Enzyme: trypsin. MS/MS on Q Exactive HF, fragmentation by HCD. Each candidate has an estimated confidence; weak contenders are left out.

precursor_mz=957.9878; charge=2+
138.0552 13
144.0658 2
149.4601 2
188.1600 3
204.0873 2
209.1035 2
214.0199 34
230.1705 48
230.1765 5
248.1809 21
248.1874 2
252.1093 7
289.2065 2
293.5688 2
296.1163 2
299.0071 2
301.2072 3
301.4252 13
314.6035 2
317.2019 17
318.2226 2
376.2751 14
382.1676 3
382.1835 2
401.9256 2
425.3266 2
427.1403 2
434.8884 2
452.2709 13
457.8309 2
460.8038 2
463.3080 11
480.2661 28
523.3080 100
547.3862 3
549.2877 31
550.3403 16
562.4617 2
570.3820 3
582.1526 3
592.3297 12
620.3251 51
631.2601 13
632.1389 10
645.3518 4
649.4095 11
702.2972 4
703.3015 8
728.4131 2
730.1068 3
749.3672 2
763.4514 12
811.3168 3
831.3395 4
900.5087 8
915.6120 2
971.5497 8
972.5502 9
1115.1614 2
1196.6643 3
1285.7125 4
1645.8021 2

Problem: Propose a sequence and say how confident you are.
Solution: (tmt)-SYC(triox)AEIAHNVSSK(tmt)
How sure: probable

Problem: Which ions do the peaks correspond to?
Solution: 230.1705 cleaved tag, 289.2065 a1, 317.2019 b1, 376.2751 y1, 452.2709 a2, 463.3080 y2, 480.2661 b2, 550.3403 y3, 631.2601 b3, 649.4095 y4, 702.2972 b4, 763.4514 y5, 831.3395 b5, 900.5087 y6, 971.5497 y7, 972.5502 y7 M+1

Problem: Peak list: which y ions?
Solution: y1, y2, y3, y4, y5, y6 and y7.

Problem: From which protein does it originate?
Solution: Large ribosomal subunit protein eL32 (Rpl32, P62911), residues 94 to 106.